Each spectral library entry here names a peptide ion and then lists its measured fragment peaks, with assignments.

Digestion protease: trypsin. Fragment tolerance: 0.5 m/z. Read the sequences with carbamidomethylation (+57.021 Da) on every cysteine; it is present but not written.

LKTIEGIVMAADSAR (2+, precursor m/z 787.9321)
242.15	9	b2+
265.25	9	?
293.23	9	?
333.31	12	y3+
413.22	12	?
512.43	10	?
519.47	9	y5+
542.42	14	?
543.43	12	?
545.51	41	?
570.26	11	?
585.53	10	b5+
590.27	15	y6+
721.38	32	y7+
722.35	17	y7+ isotope
731.91	13	?
755.72	10	?
820.51	35	y8+
821.55	18	y8+ isotope
830.43	7	?
868.18	19	?
933.81	10	?
934.65	14	?
935.52	7	?
990.58	37	y10+
991.79	21	?
1002.64	54	?
1003.62	100	?
1004.77	28	?
1022.47	8	?
1031.38	11	?
1119.84	20	y11+
1120.83	18	y11+ isotope
1232.77	17	y12+
1233.94	9	y12+ isotope
1279.92	9	?
1280.95	26	?
1316.99	8	?
1333.84	17	y13+
1334.92	17	y13+ isotope
Reliability: near certain, 99%